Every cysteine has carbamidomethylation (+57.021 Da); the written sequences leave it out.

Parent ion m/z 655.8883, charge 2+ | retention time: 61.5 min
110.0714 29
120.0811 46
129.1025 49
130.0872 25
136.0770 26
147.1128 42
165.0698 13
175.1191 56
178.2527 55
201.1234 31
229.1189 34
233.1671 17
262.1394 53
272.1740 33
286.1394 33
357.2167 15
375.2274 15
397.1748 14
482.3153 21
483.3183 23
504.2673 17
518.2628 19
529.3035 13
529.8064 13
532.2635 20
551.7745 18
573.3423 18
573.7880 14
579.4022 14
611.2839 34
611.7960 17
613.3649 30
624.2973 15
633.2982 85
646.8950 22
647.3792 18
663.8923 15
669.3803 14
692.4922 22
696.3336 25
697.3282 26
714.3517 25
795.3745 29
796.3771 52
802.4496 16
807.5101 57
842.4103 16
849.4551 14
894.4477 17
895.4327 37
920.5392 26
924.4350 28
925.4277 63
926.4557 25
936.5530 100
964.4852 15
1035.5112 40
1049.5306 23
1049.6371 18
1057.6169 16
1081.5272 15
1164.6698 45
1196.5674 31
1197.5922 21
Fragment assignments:
| m/z | ion |
|---|---|
| 147.1128 | y1 |
| 262.1394 | y2 |
| 375.2274 | y3 |
| 504.2673 | y4 |
| 1057.6169 | y9 |
| 529.3035 | y9 2+ |
| 579.4022 | b5 |
| 692.4922 | b6 |
| 807.5101 | b7 |
| 936.5530 | b8 |
| 1049.6371 | b9 |
| 1164.6698 | b10 |
| 129.1025 | y1-H2O |
| 130.0872 | y1-NH3 |
| 357.2167 | y3-H2O |
| 647.3792 | parent-NH3 2+ |
| 529.8064 | y9 2+ M+1 |
Best candidate: RPVLLIDEIDK (confident)
Mods: none
Calculated monoisotopic mass: 1309.7606 Da
Mass error: +1.1 ppm
Bond coverage: 7 of 10
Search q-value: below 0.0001
Observed mass: 1309.762 Da
Order taken from the database: R1-P2, V3-L5

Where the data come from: Species of origin: Moorella thermoacetica ATCC 39073. The sample: strain: ATCC 39073. Cleaved with trypsin. MS instrument: Orbitrap Fusion Lumos | fragmentation: HCD.